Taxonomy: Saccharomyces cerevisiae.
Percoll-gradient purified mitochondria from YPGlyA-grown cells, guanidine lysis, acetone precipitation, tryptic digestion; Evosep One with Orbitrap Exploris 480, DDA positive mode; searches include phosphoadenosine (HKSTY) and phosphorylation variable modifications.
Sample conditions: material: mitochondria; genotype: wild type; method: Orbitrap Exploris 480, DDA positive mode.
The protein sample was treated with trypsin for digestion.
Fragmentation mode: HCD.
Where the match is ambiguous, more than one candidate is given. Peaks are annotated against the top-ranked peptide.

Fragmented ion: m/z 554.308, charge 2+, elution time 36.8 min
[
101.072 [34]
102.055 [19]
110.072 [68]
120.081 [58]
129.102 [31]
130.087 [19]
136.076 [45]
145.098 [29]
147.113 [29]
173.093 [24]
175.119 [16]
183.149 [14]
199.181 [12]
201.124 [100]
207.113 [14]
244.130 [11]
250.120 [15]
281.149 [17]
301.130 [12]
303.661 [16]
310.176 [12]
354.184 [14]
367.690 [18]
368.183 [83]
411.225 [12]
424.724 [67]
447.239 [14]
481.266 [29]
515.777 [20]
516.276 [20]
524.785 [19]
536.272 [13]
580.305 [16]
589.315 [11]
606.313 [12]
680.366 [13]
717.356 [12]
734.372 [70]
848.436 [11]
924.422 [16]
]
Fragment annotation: 102.055 (imm(E)), 129.102 (y(1)-H2O), 130.087 (y(1)-NH3), 136.076 (imm(Y)), 145.098 (a(2)), 147.113 (y(1)), 173.093 (b(2)), 244.130 (b(3)), 680.366 (y(6))
Ranking:
1. TAAALAYGLEK - 60%
Precursor neutral mass: 1106.601 Da